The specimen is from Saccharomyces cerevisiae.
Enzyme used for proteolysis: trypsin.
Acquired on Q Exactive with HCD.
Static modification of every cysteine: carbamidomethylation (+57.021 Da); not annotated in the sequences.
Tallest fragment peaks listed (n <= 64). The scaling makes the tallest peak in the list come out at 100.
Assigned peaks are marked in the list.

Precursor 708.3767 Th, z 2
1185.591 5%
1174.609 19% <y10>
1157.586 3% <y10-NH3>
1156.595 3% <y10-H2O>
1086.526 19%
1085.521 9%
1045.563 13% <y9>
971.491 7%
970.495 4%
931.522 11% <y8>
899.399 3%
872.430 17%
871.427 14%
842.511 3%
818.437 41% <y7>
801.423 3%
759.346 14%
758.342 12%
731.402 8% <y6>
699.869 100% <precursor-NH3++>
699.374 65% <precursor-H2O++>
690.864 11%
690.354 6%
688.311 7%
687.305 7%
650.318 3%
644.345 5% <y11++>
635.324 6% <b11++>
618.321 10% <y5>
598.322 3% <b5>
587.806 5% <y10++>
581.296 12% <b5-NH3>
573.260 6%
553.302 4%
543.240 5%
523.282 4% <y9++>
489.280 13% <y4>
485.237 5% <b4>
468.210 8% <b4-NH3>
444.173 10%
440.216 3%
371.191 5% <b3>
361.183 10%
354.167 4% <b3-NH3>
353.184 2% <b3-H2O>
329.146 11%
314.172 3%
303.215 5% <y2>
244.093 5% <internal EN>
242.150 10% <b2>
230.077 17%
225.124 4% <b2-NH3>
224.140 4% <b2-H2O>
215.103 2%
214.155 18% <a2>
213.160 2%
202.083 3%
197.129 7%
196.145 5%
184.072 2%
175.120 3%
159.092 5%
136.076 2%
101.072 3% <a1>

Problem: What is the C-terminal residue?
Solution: It is lysine (K).

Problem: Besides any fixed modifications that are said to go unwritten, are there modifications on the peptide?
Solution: None to report.

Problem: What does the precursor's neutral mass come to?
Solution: Using (m/z − 1.00728) × 2, the mass is 1414.739 Da.

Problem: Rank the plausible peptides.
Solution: QLENISLEGERK - 99%